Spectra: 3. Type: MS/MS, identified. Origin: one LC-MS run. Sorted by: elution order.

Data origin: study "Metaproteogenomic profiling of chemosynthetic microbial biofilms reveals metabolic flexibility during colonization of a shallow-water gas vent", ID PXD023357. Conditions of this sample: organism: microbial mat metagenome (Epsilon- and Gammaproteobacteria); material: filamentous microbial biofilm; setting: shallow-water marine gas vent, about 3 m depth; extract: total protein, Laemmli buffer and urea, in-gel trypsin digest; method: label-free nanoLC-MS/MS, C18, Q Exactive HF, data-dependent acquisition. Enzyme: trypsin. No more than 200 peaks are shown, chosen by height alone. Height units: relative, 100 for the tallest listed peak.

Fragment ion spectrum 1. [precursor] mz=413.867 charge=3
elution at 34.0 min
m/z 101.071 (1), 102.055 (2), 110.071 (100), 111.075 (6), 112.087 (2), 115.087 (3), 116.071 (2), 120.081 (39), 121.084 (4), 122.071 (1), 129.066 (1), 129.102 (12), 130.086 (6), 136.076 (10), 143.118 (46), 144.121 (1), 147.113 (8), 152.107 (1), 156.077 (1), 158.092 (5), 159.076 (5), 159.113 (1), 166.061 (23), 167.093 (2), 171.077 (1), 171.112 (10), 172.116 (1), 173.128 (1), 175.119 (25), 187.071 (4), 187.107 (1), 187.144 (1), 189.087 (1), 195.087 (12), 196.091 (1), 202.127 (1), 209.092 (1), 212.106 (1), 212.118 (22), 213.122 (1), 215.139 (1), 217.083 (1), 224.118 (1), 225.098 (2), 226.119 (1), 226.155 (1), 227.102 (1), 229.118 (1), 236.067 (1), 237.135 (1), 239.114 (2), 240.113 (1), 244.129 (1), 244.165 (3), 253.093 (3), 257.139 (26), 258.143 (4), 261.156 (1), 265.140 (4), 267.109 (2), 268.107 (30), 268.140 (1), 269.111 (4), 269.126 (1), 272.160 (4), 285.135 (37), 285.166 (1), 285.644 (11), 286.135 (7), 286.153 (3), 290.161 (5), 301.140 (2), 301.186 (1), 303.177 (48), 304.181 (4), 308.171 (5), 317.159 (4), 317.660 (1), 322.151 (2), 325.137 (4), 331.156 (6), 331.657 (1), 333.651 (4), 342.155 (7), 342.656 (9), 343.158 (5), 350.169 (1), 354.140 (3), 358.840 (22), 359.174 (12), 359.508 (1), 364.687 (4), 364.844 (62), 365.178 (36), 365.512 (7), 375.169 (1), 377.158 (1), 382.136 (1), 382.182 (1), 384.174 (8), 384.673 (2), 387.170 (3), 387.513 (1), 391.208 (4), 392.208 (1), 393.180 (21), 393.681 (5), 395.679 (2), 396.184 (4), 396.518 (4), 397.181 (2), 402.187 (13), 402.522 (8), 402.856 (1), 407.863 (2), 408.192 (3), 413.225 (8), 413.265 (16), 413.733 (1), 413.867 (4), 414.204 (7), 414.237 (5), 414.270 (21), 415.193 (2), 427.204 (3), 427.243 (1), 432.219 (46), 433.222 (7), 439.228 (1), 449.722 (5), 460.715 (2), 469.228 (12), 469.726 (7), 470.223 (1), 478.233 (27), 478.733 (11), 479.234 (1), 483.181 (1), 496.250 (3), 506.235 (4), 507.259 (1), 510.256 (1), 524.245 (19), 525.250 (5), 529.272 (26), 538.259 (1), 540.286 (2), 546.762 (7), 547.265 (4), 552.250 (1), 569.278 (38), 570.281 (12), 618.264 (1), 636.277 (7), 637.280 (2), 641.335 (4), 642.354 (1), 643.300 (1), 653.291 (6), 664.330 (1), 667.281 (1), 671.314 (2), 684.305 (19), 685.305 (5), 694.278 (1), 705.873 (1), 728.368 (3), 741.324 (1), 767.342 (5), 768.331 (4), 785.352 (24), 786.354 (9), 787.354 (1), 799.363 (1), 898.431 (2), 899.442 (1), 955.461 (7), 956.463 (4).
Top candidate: FHGLTDHEQR - very strong
Interpreted peaks:
immonium Q 101.071
immonium E 102.055
immonium H 110.071
immonium H 13C 111.075
immonium R-NH3 112.087
immonium F 120.081
immonium F 13C 121.084
internal GL-CO 143.118
internal GL-CO 13C 144.121
y1-NH3 158.092
internal HG-CO 167.093
internal GL 171.112
internal GL 13C 172.116
y1 175.119
internal LT-CO 187.144
internal TD-CO 189.087
internal HG 195.087
internal HG 13C 196.091
internal LT 215.139
internal TD 217.083
internal DH-CO 225.098
internal HE-CO 239.114
internal DH 253.093
a2 257.139
a2 13C 258.143
internal HE 267.109
internal GLT 272.160
b2 285.135
y2-H2O 285.166
b2 13C 286.135
y2-NH3 286.153
y2 303.177
y2 13C 304.181
internal HGL 308.171
y5-H2O^2 333.651
b3 342.155
y5^2 342.656
y5^2 13C 343.158
internal TDH 354.140
y9^3 364.844
y9^3 13C 365.178
y9^3 13C2 365.512
internal DHE 382.136
y6-H2O^2 384.174
y6-H2O^2 13C 384.673
y6^2 393.180
y6^2 13C 393.681
p-H2O^3 407.863
p-NH3^3 408.192
p^3 413.867
y3 432.219
y3 13C 433.222
y7^2 449.722
y8-H2O^2 469.228
y8-H2O^2 13C 469.726
y8-H2O^2 13C2 470.223
y8^2 478.233
y8^2 13C 478.733
y8^2 13C2 479.234
internal TDHE 483.181
y9^2 546.762
y9^2 13C 547.265
y4-NH3 552.250
y4 569.278
y4 13C 570.281
y5-NH3 667.281
b6 671.314
y5 684.305
y5 13C 685.305
y6-H2O 767.342
y6-NH3 768.331
y6 785.352
y6 13C 786.354
y6 13C2 787.354
y7 898.431
y7 13C 899.442
y8 955.461
y8 13C 956.463

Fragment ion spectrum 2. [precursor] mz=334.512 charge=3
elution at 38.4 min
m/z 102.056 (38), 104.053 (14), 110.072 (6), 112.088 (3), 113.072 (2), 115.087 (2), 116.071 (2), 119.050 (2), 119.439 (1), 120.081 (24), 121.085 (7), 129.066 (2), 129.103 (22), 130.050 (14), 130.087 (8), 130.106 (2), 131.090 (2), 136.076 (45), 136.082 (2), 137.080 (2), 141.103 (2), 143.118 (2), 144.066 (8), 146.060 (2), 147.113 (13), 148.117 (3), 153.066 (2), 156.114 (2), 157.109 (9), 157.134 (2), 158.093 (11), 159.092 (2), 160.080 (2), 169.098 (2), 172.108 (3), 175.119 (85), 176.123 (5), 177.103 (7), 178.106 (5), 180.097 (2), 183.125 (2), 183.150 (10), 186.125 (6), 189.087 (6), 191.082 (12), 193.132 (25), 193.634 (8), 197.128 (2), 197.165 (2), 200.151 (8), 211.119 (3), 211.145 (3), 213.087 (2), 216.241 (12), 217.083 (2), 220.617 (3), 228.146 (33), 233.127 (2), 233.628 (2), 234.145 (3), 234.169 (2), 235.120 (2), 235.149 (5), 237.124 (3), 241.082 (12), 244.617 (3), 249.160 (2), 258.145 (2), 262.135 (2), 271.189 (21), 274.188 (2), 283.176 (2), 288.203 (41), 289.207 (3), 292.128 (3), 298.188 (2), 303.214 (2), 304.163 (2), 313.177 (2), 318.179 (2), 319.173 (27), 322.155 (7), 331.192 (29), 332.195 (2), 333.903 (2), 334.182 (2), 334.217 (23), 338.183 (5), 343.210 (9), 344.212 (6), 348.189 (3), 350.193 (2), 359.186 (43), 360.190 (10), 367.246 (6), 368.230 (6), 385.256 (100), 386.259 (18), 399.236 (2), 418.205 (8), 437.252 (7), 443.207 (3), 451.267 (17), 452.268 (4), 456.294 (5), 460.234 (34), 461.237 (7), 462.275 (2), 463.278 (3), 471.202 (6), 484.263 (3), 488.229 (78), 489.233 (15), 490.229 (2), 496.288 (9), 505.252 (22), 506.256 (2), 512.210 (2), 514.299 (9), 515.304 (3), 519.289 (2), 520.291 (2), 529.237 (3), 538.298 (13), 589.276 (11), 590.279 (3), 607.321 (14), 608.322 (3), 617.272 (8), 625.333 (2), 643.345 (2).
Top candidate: RAMEEPLR - very strong
Interpreted peaks:
immonium E 102.056
immonium M 104.053
immonium R-NH3 112.088
y1-H2O 157.109
y1-NH3 158.093
y1 175.119
y1 13C 176.123
b3^2 180.097
internal PL-CO 183.150
y3^2 193.132
y3^2 13C 193.634
a2 200.151
b2-NH3 211.119
internal PL 211.145
b2 228.146
b4^2 244.617
y2 288.203
y2 13C 289.207
a3 331.192
a3 13C 332.195
b3 359.186
b3 13C 360.190
y3-H2O 367.246
y3-NH3 368.230
y3 385.256
y3 13C 386.259
a4 460.234
a4 13C 461.237
b4-NH3 471.202
b4 488.229
b4 13C 489.233
y4-H2O 496.288
y4 514.299
y4 13C 515.304
a5 589.276
a5 13C 590.279
b5 617.272
y5-H2O 625.333
y5 643.345

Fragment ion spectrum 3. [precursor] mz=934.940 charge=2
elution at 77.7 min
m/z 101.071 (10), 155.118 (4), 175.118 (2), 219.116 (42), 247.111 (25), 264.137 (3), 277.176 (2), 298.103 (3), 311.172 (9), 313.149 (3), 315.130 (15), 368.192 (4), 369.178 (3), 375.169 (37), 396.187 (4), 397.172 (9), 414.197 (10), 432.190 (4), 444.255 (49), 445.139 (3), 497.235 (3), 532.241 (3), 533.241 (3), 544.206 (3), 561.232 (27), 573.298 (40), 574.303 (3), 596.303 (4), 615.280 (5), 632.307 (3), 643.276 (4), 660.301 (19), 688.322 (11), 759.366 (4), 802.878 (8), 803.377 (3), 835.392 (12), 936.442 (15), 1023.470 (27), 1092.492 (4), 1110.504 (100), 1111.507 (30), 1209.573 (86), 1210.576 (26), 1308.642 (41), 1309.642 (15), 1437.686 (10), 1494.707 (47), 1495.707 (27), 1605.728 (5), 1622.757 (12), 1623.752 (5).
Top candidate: M[Oxidation]VQGEVVSSTFDEPATR - very strong
Interpreted peaks:
immonium Q 101.071
y1 175.118
a2 219.116
b2 247.111
b3-CH4SO 311.172
internal QGE 315.130
b4-CH4SO 368.192
b3 375.169
internal VQGE 414.197
b4 432.190
y4 444.255
b5-CH4SO 497.235
a5 533.241
b5-NH3 544.206
b5 561.232
y5 573.298
y5 13C 574.303
b6-CH4SO 596.303
a6 632.307
b6-NH3 643.276
b6 660.301
y6 688.322
b7 759.366
y15-H2O^2 802.878
y15-H2O^2 13C 803.377
y7 835.392
y9 1023.470
y10-H2O 1092.492
y10 1110.504
y10 13C 1111.507
y11 1209.573
y11 13C 1210.576
y12 1308.642
y12 13C 1309.642
y13 1437.686
y14 1494.707
y14 13C 1495.707
y15-NH3 1605.728
y15 1622.757
y15 13C 1623.752